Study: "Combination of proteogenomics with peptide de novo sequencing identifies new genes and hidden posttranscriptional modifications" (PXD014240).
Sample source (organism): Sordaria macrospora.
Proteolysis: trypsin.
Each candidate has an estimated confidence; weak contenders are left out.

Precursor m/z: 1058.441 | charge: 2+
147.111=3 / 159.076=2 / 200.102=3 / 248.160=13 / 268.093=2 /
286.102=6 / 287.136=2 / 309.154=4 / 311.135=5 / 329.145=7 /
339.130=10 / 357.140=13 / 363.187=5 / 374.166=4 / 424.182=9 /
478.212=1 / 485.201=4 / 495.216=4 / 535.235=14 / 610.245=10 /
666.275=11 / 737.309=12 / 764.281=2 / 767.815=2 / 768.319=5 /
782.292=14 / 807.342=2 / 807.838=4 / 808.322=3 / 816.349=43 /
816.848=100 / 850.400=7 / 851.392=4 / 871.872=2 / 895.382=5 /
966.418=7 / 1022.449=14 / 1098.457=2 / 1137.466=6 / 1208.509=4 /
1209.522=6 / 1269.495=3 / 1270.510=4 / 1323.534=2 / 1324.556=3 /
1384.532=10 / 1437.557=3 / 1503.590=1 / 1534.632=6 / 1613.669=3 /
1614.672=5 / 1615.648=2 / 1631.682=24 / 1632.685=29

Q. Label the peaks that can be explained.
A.
147.111: y1
248.160: y2
363.187: y3
478.212: y4
535.235: y5
666.275: y6
737.309: y7
850.400: y8
1022.449: y10
1137.466: y11
1208.509: y12
1323.534: y13
1534.632: y15
767.815: y15^2
1631.682: y16
816.349: y16^2
286.102: b3
357.140: b4
485.201: b5
1613.669: y16-H2O
1614.672: y16-NH3
807.342: y16-H2O^2
807.838: y16-NH3^2
871.872: y17-NH3^2
268.093: b3-H2O
339.130: b4-H2O
329.145: a4
159.076: SA internal
200.102: AQ internal
287.136: SAQ internal
309.154: PPN internal
374.166: SSAQ internal
424.182: PPND internal
495.216: PPNDA internal
610.245: PPNDAD internal
1209.522: y12 iso1
1632.685: y16 iso1

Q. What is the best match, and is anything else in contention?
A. (pyro)-QSSAQPPNDADGDIAMGDDTK
Probability correct: 99%

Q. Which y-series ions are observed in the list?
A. y1, y2, y3, y4, y5, y6, y7, y8, y10, y11, y12, y13, y15 and y16.

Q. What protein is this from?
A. PCI domain-containing protein (SMACR_03664, A0A8S9A1V5), residues 28 to 48.